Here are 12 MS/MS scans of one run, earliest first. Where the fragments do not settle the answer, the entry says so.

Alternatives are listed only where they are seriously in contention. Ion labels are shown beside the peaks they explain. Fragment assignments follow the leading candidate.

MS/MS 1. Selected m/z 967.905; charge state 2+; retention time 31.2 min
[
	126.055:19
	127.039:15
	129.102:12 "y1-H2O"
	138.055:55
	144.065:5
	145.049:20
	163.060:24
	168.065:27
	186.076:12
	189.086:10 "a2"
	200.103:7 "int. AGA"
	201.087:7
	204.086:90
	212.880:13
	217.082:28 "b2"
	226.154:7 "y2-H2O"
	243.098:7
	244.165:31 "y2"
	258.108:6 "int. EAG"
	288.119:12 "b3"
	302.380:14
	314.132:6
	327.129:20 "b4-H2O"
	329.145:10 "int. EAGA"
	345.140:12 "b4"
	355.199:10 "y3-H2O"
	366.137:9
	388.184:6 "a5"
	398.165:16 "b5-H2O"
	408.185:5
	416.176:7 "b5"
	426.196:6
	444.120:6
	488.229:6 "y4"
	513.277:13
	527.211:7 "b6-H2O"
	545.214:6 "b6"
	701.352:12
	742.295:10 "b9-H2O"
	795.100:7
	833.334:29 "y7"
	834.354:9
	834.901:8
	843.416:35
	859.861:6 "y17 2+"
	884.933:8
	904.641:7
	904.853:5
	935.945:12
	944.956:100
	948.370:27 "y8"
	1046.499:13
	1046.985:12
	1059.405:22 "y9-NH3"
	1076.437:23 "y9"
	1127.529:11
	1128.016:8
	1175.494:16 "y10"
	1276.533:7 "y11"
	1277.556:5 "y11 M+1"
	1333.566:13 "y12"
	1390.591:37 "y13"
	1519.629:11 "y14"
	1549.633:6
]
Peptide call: SEAGAEGGTVQN(deam)GC(cam)QDEPK
Reliability: 0.95
Calculated mass: 1933.7960 Da
Intensity explained: 41%
Bonds covered: 13 of 18
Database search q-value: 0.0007
Neutral mass: 1933.795 Da
Residues the ladder does not order: S1-E2, G13-Q15, D16-E17, P18-K19

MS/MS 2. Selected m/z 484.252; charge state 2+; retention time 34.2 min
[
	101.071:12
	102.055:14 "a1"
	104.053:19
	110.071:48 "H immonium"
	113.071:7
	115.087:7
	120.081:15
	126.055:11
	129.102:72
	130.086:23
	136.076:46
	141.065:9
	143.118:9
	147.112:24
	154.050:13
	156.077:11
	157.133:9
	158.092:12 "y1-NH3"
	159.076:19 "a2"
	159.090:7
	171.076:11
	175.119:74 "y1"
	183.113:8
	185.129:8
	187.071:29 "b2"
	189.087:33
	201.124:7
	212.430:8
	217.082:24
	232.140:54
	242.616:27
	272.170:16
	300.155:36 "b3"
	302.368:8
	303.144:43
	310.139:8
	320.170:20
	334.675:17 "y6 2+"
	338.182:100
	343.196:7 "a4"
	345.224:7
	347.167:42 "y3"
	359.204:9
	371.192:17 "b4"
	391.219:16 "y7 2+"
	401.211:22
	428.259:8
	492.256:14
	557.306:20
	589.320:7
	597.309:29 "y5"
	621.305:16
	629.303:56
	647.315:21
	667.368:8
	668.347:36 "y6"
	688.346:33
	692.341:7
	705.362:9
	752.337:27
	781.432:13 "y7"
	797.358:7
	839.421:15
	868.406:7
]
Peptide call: (fo)-TGIAHIGDR
Reliability: 0.60
Alternatives: (fo)-TGAIHIGDR (confidence 0.10); anything else (confidence 0.30)
Neutral mass: 966.489 Da

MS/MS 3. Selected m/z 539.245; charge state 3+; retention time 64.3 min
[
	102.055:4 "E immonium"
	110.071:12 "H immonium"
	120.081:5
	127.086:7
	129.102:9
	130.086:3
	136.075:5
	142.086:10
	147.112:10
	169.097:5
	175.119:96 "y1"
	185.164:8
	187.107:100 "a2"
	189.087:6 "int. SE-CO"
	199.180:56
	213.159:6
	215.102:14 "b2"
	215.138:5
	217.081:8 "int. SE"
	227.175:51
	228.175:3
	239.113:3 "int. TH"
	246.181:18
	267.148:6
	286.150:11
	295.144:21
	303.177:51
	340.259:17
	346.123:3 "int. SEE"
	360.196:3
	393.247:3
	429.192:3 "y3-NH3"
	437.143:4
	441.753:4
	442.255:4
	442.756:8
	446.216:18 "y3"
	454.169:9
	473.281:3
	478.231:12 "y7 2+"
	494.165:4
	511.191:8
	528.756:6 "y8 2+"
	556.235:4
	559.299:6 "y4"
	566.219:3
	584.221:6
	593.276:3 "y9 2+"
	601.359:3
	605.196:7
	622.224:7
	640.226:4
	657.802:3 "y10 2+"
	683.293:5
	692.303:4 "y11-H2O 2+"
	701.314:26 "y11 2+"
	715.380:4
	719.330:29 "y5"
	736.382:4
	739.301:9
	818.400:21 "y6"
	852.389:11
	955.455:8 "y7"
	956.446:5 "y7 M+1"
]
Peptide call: DVSEETHVC(cam)LPC(pam)R
Reliability: 0.75
Alternatives: anything else (confidence 0.25)
Neutral mass: 1614.713 Da

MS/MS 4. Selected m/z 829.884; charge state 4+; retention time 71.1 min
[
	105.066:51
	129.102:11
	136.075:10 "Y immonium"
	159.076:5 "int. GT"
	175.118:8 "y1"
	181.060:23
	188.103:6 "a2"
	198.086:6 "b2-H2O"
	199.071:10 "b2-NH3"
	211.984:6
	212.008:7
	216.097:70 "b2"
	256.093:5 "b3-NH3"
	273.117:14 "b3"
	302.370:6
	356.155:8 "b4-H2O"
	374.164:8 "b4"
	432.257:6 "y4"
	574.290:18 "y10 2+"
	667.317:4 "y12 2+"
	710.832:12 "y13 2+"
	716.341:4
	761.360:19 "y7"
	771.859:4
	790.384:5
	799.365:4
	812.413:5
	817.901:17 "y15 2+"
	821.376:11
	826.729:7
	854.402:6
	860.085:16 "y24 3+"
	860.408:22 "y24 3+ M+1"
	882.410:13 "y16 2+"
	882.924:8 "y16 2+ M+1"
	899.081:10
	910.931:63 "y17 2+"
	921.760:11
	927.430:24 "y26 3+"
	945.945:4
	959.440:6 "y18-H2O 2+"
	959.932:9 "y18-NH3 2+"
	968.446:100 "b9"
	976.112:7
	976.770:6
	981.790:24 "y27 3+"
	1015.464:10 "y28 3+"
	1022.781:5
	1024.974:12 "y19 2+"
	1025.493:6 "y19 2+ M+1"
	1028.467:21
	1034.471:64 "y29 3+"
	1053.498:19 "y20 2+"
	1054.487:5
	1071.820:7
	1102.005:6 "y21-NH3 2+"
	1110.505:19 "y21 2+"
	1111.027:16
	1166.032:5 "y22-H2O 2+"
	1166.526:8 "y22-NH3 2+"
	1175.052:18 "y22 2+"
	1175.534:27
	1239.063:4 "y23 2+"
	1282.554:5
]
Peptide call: SQGTYSDTKENGIN(deam)GELTSADRETAEEVSAR
Reliability: 0.90
Calculated mass: 3315.4975 Da
Intensity explained: 72%
Bonds covered: 19 of 30
Neutral mass: 3315.507 Da
Residues the ladder does not order: S1-Q2, S6-D7, I13-N14, L17-T18, A20-D21, R22-T24, A25-E27, V28-A30

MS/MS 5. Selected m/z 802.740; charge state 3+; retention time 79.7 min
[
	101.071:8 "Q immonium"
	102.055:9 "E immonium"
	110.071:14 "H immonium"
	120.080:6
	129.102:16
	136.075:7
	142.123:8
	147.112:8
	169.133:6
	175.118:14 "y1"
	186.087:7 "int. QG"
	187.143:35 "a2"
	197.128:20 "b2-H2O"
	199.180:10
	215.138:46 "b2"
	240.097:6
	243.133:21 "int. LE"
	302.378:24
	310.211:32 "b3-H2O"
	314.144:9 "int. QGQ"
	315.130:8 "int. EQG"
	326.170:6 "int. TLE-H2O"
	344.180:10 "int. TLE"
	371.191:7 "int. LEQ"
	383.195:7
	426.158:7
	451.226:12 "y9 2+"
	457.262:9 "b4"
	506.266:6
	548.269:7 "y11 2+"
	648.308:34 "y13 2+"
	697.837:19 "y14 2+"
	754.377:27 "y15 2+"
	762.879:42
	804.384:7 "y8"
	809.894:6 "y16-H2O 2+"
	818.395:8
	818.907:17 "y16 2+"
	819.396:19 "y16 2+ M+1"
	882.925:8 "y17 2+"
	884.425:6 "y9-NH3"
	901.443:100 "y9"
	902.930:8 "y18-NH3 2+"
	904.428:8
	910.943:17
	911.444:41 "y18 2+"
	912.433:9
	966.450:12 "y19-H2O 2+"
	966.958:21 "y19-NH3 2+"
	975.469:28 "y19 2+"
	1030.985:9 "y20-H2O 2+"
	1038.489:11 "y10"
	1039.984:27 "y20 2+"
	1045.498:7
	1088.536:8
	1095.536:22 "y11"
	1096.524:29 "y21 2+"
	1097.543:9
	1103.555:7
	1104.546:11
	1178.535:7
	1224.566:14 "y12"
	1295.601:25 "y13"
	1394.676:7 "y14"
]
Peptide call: LTLEQGQQ(deam)LVAEGHPGANQASTR
Reliability: 0.55
Alternatives: LTLEQGQ(deam)QLVAEGHPGANQASTR (confidence 0.35)
Neutral mass: 2405.198 Da

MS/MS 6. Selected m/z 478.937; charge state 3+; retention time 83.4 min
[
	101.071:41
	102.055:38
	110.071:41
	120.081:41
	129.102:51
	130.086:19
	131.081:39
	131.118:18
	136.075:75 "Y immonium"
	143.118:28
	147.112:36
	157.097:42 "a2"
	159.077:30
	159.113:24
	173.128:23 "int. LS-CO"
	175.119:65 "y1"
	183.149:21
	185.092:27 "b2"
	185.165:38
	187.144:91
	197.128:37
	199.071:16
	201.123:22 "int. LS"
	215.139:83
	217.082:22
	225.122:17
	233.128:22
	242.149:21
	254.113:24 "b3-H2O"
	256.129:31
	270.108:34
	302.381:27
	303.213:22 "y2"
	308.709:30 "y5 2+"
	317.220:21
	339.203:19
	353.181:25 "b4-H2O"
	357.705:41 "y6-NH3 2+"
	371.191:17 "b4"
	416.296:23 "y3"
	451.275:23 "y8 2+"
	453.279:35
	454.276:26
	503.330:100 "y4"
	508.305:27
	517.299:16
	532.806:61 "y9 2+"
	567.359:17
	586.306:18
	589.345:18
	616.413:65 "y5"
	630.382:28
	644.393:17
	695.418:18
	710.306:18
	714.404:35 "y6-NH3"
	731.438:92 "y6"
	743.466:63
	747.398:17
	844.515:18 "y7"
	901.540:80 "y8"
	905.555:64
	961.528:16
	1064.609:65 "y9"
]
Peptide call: PSSVYGLDLSIKR
Reliability: 0.99
Calculated mass: 1433.7878 Da
Intensity explained: 43%
Bonds covered: 10 of 12
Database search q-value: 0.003
Neutral mass: 1433.789 Da
Residues the ladder does not order: P1-S2, S3-V4

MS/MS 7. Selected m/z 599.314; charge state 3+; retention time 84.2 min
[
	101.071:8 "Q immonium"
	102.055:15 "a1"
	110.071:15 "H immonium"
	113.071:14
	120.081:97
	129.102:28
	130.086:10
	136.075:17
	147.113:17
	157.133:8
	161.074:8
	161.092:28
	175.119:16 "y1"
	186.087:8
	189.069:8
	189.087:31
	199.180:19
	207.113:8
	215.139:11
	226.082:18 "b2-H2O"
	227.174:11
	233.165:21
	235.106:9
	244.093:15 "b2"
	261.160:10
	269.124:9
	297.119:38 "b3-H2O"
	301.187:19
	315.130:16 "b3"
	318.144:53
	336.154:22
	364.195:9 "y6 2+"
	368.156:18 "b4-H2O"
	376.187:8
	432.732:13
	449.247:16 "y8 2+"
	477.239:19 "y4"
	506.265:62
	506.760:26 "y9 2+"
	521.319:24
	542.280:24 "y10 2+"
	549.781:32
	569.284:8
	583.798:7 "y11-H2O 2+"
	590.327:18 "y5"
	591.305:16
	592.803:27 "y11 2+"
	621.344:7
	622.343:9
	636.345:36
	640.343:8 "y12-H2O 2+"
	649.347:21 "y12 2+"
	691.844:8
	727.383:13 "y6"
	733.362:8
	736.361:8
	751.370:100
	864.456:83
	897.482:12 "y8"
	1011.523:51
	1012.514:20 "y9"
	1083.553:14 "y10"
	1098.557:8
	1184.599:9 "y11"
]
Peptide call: ENAALLTAN(deam)GLHLSQSR
Reliability: 0.99
Calculated mass: 1794.9224 Da
Intensity explained: 30%
Bonds covered: 11 of 16
Neutral mass: 1794.920 Da
Residues the ladder does not order: E1-N2, A4-L5, G10-L11, S14-S16

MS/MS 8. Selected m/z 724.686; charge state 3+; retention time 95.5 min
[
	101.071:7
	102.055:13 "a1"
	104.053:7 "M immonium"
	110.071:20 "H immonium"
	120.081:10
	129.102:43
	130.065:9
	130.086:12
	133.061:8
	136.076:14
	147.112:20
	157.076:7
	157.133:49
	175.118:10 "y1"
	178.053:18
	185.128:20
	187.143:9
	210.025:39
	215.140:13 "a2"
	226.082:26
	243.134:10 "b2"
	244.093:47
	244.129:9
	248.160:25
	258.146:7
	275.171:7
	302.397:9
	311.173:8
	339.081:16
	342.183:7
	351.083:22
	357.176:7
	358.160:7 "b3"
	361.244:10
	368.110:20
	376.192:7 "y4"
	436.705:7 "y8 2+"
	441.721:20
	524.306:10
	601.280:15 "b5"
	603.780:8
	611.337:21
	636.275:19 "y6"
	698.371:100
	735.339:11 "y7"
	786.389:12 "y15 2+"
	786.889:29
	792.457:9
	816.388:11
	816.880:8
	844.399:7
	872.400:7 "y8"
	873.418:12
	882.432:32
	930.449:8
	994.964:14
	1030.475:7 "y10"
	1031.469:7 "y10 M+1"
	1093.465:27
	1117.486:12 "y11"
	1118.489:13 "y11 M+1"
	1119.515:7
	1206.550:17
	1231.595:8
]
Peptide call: (fo)-TLDKDPMLLSGTHVMEGSGR
Reliability: 0.75
Alternatives: T(fo)LDKDPMLLSGTHVMEGSGR (confidence 0.05); anything else (confidence 0.20)
Neutral mass: 2171.036 Da

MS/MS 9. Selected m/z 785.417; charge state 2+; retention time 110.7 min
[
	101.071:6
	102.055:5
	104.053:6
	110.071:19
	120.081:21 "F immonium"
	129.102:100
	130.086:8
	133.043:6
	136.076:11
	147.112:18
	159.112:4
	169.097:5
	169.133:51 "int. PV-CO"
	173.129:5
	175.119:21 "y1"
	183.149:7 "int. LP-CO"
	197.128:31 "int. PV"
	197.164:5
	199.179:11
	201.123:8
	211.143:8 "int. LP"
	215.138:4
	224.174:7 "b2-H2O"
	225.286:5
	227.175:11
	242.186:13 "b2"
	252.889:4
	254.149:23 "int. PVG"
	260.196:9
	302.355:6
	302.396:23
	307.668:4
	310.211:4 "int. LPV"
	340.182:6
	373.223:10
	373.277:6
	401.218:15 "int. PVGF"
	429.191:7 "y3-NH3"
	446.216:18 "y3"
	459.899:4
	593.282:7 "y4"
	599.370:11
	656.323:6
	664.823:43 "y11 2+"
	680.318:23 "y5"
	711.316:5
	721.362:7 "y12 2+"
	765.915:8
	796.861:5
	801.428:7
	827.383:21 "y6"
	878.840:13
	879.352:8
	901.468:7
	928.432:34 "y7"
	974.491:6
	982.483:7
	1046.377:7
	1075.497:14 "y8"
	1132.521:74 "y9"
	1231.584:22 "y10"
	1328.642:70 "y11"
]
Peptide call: KLPVGFTFSFPC(pam)R
Reliability: 0.75
Alternatives: anything else (confidence 0.25)
Neutral mass: 1568.819 Da

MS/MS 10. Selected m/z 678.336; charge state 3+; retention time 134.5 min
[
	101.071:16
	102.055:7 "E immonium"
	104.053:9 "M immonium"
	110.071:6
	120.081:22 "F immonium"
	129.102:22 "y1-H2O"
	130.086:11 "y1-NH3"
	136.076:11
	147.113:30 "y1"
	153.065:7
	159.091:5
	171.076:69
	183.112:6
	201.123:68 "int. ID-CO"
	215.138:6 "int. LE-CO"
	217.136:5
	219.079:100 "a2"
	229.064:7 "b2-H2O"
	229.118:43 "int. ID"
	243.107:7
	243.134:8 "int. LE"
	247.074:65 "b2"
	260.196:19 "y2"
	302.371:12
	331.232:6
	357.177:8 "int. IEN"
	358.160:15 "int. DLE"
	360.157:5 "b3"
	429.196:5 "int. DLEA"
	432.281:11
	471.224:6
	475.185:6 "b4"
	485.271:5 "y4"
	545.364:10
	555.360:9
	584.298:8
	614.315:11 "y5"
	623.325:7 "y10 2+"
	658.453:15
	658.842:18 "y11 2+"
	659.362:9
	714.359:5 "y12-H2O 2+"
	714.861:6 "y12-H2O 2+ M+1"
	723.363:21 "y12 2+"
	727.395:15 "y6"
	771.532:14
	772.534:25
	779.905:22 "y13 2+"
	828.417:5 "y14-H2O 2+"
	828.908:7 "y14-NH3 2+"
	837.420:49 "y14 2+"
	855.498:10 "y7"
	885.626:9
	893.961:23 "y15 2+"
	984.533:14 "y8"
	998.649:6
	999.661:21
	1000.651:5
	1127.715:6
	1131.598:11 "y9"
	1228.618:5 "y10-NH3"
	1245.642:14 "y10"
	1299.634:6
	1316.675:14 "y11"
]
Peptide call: DMIDLEANFEKIENE(-h2o)LK
Reliability: 0.75
Alternatives: DMIDLEANFEKIE(-h2o)NELK (confidence 0.10)
Neutral mass: 2031.986 Da

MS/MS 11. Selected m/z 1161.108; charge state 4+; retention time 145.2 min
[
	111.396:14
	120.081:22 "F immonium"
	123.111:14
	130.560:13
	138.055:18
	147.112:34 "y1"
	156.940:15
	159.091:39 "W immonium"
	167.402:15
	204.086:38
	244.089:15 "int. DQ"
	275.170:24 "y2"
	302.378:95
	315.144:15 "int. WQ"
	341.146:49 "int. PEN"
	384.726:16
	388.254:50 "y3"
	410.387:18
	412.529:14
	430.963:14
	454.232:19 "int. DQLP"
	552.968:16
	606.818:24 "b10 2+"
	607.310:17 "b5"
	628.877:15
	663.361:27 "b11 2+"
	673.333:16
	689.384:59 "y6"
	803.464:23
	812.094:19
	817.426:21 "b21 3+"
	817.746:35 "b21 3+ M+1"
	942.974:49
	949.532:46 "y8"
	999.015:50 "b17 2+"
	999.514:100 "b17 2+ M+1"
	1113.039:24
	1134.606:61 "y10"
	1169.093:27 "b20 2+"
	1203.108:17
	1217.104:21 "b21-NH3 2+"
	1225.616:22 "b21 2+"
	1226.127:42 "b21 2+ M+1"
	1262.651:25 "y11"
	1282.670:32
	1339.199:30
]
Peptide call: KTVYDQLNHILISDDQLPENIILVNTSDWQGQFLSDVLQK isolated at M+1
Reliability: 0.60
Alternatives: KTVYDQLNHILISDDQ(deam)LPENIILVNTSDWQGQFLSDVLQK (confidence 0.15); KTVYDQLNHILISDDQLPEN(deam)IILVNTSDWQGQFLSDVLQK (confidence 0.05); anything else (confidence 0.20)
Neutral mass: 4640.403 Da (M+1 peak)

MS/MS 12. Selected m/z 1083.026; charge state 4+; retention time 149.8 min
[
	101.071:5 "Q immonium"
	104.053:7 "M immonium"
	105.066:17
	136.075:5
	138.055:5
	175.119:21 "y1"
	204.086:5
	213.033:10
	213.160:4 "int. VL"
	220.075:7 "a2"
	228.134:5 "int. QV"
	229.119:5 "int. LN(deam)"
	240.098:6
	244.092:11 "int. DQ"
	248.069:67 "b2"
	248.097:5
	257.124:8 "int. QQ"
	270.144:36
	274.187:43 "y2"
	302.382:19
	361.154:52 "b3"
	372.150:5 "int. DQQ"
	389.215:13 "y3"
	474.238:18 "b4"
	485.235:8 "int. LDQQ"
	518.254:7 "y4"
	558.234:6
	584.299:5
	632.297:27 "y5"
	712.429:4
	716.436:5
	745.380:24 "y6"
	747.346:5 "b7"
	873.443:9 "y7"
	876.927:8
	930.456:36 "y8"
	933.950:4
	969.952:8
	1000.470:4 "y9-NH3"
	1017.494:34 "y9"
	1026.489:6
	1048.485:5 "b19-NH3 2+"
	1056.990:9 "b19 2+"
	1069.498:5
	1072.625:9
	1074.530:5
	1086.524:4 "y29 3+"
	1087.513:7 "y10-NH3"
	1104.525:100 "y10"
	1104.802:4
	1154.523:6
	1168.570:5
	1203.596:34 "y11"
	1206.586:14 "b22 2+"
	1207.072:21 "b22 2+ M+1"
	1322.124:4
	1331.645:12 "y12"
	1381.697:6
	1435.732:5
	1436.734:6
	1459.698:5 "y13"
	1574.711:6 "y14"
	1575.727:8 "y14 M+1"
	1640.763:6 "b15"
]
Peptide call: SC(cam)ILN(deam)GTVLLDMHANTIEEIADMVLDQQVSSGQLNEDVR
Reliability: 0.45
Alternatives: SC(cam)ILN(deam)GTVLLDMHANTLEEIADMVLDQQVSSGQLNEDVR (confidence 0.45)
Neutral mass: 4328.075 Da

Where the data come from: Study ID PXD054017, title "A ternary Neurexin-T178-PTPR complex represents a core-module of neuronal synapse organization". Species in the dataset: Mus musculus and Rattus norvegicus. The sample: material: brain membrane fraction; treatment: none (input membranes); method: Q Exactive HF-X, HCD top25. The protease used was trypsin. Precursors were fragmented using HCD.